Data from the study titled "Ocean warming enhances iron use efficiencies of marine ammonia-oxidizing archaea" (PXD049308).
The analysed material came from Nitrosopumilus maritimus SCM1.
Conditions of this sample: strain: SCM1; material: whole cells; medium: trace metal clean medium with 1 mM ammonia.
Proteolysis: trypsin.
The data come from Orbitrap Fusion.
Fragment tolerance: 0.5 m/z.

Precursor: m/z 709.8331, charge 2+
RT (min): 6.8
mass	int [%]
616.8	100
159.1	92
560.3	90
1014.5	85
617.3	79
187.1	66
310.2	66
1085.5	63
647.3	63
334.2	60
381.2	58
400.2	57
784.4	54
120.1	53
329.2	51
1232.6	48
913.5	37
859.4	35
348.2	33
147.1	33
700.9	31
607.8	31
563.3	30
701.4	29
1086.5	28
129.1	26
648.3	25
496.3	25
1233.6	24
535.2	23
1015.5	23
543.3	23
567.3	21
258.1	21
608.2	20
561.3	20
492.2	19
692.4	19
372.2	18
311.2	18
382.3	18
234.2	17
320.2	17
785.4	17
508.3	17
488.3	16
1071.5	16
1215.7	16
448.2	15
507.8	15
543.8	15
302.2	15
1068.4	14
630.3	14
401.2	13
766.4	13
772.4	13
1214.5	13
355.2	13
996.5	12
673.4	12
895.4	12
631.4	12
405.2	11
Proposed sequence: SVFATEHSPDNSK
Estimated confidence: confident, 99%
Elemental formula: C60H91N17O23 | Monoisotopic mass: 1417.6474 Da | Mass error: +3.0 ppm | Intensity explained: 63% | Cleavages seen: 10 of 12 | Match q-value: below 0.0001 | Protein match: H/ACA RNA-protein complex component Gar1 (Nmar_0518, A9A201) | Position in protein: 62-74 | Species: Nitrosopumilus maritimus
Assignments: 120.1 is immonium F, 129.1 is y1-H2O, 147.1 is y1, 159.1 is a2, 187.1 is b2, 234.2 is y2, 334.2 is b3, 348.2 is y3, 405.2 is b4, 488.3 is b5-H2O, 507.8 is y9^2+, 543.3 is y5-NH3 or y10^2+, 560.3 is y5, 561.3 is y5 M+1, 616.8 is y11^2+, 630.3 is y6-NH3, 647.3 is y6, 648.3 is y6 M+1, 700.9 is prec-H2O^2+, 766.4 is y7-H2O, 772.4 is b7, 784.4 is y7, 785.4 is y7 M+1, 859.4 is b8, 895.4 is y8-H2O, 913.5 is y8, 996.5 is y9-H2O, 1014.5 is y9, 1015.5 is y9 M+1, 1068.4 is y10-NH3, 1071.5 is b10, 1085.5 is y10, 1086.5 is y10 M+1, 1214.5 is y11-H2O, 1232.6 is y11, 1233.6 is y11 M+1